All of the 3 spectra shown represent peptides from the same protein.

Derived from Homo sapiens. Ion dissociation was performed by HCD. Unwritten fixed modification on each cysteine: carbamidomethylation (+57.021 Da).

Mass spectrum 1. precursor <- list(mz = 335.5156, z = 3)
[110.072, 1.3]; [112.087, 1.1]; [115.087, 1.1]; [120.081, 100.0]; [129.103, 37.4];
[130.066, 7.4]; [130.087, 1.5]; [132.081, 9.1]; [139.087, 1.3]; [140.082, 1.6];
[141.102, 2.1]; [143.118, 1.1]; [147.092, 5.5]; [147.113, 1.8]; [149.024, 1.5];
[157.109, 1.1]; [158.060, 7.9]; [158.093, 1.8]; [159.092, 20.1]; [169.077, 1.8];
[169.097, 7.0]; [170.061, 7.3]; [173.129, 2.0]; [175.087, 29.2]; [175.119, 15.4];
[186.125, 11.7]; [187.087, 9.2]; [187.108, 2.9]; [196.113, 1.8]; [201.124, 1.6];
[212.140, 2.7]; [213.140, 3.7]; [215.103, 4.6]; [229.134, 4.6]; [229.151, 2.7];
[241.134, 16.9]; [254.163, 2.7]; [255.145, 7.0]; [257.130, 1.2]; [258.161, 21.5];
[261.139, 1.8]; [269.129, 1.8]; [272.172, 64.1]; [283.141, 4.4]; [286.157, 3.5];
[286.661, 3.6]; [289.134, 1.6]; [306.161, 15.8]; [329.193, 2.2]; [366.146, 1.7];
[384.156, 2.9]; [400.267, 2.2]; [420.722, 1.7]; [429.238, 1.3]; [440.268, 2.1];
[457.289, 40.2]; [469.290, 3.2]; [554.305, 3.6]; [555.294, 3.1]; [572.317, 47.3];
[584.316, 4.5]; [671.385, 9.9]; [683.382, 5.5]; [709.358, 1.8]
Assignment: FWVDGKPR - 99%
Ion assignments: immonium R-NH3 = 112.09, immonium F = 120.08, y1-H2O = 157.11, y1-NH3 = 158.09, immonium W = 159.09, y1 = 175.12, internal GK = 186.13, internal VD-CO = 187.11, internal VD = 215.10, y4++ = 229.15, y2-H2O = 254.16, y2-NH3 = 255.15, internal WV-CO = 258.16, y2 = 272.17, internal WV = 286.16, y5++ = 286.66, a2 = 306.16, y3 = 400.27, y7-NH3++ = 420.72, y7++ = 429.24, y4 = 457.29, y5-H2O = 554.31, y5-NH3 = 555.29, y5 = 572.32, y6 = 671.39

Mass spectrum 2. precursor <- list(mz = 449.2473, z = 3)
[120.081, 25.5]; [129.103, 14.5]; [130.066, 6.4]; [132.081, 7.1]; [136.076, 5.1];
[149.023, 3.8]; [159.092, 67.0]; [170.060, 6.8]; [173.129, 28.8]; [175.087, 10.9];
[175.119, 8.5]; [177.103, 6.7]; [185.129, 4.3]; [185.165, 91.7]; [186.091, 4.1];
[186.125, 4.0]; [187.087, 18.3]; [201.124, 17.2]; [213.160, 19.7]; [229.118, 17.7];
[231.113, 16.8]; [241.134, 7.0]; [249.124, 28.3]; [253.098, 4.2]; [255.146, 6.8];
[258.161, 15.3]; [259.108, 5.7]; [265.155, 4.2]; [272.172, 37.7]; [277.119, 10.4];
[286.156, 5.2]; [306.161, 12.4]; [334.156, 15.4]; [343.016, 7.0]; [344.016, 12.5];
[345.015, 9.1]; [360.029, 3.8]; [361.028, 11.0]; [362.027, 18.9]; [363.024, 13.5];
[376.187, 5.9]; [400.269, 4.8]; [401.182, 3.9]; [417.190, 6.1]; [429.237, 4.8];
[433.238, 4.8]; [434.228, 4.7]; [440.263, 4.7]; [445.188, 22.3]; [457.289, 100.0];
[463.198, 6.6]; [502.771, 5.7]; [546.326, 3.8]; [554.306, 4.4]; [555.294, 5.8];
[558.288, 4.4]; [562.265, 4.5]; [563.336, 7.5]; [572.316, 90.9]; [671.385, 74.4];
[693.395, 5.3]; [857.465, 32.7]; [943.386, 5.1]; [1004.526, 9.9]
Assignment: IVEFWVDGKPR - 99%
Ion assignments: immonium F = 120.08, immonium W = 159.09, y1 = 175.12, a2 = 185.17, internal GK = 186.13, internal VE-CO = 201.12, b2 = 213.16, internal VE = 229.12, internal EF-CO = 249.12, y2-NH3 = 255.15, internal WV-CO = 258.16, internal EF-H2O = 259.11, y2 = 272.17, internal EF = 277.12, internal WV = 286.16, internal FW-CO = 306.16, internal FW = 334.16, internal VEF = 376.19, y3 = 400.27, internal WVD = 401.18, y7++ = 429.24, y4-NH3 = 440.26, internal EFW-H2O = 445.19, y4 = 457.29, internal EFW = 463.20, y8++ = 502.77, y5-H2O = 554.31, y5-NH3 = 555.29, y9-H2O++ = 558.29, internal VEFW = 562.27, y5 = 572.32, y6 = 671.39, y7 = 857.47, y8 = 1004.53

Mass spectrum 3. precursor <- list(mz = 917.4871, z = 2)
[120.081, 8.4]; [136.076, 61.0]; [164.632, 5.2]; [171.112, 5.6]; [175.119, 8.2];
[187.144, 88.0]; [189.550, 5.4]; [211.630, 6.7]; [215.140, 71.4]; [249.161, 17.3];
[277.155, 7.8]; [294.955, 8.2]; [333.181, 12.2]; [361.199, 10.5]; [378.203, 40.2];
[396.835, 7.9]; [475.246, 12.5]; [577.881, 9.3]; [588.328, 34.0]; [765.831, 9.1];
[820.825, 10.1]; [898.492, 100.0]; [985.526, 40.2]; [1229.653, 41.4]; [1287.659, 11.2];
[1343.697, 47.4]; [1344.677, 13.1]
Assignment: TIYLGGPFSPNVLNWR - 99%
Ion assignments: immonium F = 120.08, immonium Y = 136.08, internal LG = 171.11, y1 = 175.12, a2 = 187.14, b2 = 215.14, internal IY-CO = 249.16, internal IY = 277.16, y2 = 361.20, b3 = 378.20, y3 = 475.25, y4 = 588.33, y7 = 898.49, y8 = 985.53, y10 = 1229.65, y12 = 1343.70

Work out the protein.
C-reactive protein (CRP, P02741).

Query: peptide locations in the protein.
IVEFWVDGKPR (124-134), FWVDGKPR (127-134), TIYLGGPFSPNVLNWR (191-206).

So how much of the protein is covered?
A total of 27 of 224 residues (12%).